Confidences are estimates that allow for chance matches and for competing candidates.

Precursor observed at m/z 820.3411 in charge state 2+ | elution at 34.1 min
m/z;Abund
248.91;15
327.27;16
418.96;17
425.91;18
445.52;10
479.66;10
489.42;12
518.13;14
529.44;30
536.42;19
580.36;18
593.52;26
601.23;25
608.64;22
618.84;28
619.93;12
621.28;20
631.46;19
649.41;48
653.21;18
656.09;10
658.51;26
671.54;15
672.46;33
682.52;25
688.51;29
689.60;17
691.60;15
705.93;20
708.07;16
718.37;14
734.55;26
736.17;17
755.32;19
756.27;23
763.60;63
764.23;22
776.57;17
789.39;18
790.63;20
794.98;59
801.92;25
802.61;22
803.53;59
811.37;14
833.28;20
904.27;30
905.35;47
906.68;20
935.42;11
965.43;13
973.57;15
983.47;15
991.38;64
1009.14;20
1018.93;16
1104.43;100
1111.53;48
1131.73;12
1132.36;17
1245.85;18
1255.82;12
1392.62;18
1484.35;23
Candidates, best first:
1. SADYVLSDMENC[Carbamidomethyl]VH: firm
Modified residues: carbamidomethylation on C12
Chemical formula: C67H102N18O26S2
Mass error: +1.4 ppm
Matched intensity: 31%
Bonds covered: 6 of 13
Protein: Cytidylate kinase (cmk_3, A0A136WBG4)
Position in protein: 108-121
Measured neutral mass: 1638.668 Da
Termini: one end was not made by the enzyme
Fragment annotation: y4 at 529.44 | y5 at 658.51 | y6 at 789.39 | y7 at 904.27 | y8 at 991.38 | y9 at 1104.43 | b5 at 536.42 | b6 at 649.41 | b10 at 1111.53 | b5-H2O at 518.13 | b6-H2O at 631.46 | b7-H2O at 718.37 | b8-H2O at 833.28 | a6 at 621.28 | precursor-H2O^2+ at 811.37

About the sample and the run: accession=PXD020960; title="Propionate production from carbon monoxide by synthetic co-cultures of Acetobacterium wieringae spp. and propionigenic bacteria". Species listed for the study: Acetobacterium wieringae and Anaerotignum neopropionicum DSM 3847. Experimental condition: strain: Acetobacterium wieringae strain JM + Anaerotignum neopropionicum DSM 3847; material: cell pellet; treatment: carbon monoxide with 20 mM acetate; medium: basal medium with 1 mM formate, 0.1 g/L yeast extract, 20 mM acetate, CO/N2/CO2 (50:30:20) headspace; time: day 15; extract: SDS lysate, in-gel trypsin digest; fraction: gel slice 3. The proteins underwent trypsin digestion. Spectra were recorded on LTQ Orbitrap using CID fragmentation. MS2 resolution: low (0.5 m/z tolerance).